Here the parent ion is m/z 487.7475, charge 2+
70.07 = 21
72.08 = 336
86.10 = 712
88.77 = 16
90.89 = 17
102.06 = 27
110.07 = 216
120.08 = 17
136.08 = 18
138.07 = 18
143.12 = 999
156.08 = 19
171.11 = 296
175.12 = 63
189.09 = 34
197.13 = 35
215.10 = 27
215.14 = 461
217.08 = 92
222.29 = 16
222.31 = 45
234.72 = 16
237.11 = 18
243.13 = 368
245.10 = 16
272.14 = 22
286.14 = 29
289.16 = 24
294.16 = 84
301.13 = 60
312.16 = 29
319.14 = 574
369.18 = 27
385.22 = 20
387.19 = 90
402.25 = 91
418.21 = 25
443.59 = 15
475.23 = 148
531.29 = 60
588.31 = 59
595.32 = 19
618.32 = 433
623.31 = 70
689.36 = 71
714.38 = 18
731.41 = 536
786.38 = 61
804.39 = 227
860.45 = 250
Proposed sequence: AVDTIGVHY
Certainty: fairly confident, 90%
PTMs: none
Molecular formula: C44H67N11O14
Mass error: -6.6 ppm
Backbone bonds with an ion: 6 of 8
Protein match: sphingolipid C(9)-methyltransferase (SMACR_02133, A0A8S8ZW78)
Neutral mass: 973.480 Da
Peptide ends: one end was not made by the enzyme
Order not shown by the fragments: A1-V2, H8-Y9
Interpreted peaks: 143.12 a2, 86.10 imm(L/I), 319.14 y2, 215.14 TI internal, 72.08 imm(V), 171.11 b2, 804.39 y7, 110.07 imm(H), 475.23 y4, 217.08 DT internal, 387.19 b4, 294.16 GVH internal, 689.36 y6, 786.38 y7-H2O, 301.13 y2-H2O, 588.31 y5, 197.13 TI-H2O internal, 189.09 DT-CO internal, 286.14 b3, 215.10 VD internal, 369.18 b4-H2O, 418.21 y3, 136.08 imm(Y)

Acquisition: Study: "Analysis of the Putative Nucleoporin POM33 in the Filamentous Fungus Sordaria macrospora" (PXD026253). The origin of the sample is Sordaria macrospora. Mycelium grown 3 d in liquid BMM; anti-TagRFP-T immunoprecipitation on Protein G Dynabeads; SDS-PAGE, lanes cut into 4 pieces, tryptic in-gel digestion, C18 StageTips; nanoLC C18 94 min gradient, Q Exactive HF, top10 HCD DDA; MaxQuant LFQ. enzyme=trypsin. Instrument | Q Exactive HF. Fragment m/z values are singly charged equivalents where a charge could be assigned, and as recorded otherwise.